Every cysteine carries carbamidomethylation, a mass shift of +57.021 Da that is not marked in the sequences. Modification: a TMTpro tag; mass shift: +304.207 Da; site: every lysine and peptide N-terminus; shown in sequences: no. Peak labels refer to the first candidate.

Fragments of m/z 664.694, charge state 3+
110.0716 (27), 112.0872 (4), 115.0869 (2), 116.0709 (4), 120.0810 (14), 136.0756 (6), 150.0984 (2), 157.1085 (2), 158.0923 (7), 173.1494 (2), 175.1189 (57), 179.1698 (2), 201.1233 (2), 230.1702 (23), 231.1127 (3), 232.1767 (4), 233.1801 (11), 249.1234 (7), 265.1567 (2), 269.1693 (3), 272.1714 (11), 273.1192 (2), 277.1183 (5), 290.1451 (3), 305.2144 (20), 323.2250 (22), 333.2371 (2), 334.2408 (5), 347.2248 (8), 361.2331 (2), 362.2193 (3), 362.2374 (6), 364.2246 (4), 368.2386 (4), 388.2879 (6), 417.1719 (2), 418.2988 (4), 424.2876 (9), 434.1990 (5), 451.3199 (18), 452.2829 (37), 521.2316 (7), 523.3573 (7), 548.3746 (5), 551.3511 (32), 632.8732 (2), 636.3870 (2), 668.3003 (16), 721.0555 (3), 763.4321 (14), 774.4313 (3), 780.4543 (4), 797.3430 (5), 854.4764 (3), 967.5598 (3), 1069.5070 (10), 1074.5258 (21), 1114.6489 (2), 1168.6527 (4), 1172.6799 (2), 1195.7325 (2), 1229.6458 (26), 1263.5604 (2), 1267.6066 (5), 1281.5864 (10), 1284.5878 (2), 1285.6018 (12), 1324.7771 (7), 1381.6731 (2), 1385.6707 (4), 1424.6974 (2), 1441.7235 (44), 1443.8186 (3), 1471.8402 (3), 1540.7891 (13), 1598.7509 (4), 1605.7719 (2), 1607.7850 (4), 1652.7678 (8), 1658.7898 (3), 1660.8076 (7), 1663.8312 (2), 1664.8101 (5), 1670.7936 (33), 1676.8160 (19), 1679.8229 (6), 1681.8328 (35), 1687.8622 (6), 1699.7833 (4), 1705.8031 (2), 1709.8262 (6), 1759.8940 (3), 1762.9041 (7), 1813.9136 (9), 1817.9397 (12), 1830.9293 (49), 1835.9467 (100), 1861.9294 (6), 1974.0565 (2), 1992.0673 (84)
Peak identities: imm(R-NH3) (112.0872), imm(F) (120.0810), y_1-H2O (157.1085), y_1-NH3 (158.0923), y_1 (175.1189), y_2-NH3 (273.1192), y_2 (290.1451), cleaved tag (305.2144), y_4-NH3 (417.1719), a_1 (424.2876), y_4 (434.1990), b_1 (452.2829), y_5 (521.2316), a_2 (523.3573), b_2 (551.3511), y_6 (668.3003), b_4 (763.4321), internal-PDKE (774.4313), y_7 (797.3430), b_5 (1195.7325), y_8 (1229.6458), b_6 (1324.7771), y_10-NH3 (1424.6974), y_10 (1441.7235), b_7 (1471.8402), y_11 (1540.7891), parent (1992.0673)
Peptide call: FVPDKEFSGSDR - almost certain, 99%
Modifications: only the fixed ones | Molecular formula: C77[13C]14H140N18[15N]4O27 | Calculated mass: 1991.0609 Da | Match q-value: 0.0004 | Protein's organism: Python bivittatus | Neutral mass: 1991.060 Da | Residues the ladder does not order: P3-D4, G9-S10

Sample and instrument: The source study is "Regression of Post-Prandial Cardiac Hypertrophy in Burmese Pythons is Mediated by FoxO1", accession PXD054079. Derived from Python bivittatus. Conditions of this sample: material: heart ventricle tissue; mixed: pooled feeding timepoints (TMT multiplex). Enzyme used for proteolysis: trypsin. Which instrument? Q Exactive HF-X. The software merged each recognised isotope cluster into one peak at charge 1.